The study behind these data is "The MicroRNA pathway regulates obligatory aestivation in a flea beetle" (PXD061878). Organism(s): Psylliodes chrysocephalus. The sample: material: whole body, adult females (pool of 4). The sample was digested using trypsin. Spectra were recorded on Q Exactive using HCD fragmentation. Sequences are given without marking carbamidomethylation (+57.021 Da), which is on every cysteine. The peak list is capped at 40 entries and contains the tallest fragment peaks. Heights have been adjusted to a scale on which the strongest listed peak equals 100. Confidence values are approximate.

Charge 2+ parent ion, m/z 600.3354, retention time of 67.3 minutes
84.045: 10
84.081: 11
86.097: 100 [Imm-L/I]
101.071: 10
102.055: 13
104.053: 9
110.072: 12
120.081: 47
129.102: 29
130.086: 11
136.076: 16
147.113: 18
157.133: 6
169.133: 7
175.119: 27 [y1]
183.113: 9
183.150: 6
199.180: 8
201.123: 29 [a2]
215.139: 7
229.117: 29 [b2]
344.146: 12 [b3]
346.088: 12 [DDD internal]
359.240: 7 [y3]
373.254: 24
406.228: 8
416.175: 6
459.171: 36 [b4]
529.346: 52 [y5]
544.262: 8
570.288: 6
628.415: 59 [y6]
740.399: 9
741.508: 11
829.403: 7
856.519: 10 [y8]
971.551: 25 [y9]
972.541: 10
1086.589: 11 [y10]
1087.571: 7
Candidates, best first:
1) LDDDIVGLLAR (prob. 99%)
Error: +0.4 ppm | Source protein: DNA topoisomerase 2 (PSYICH_LOCUS13073, A0A9P0D6H2) | Protein positions: 243-253 | Species: Psylliodes chrysocephalus | Precursor neutral mass: 1198.656 Da | Stretches of unproven order: G7-L8, L9-A10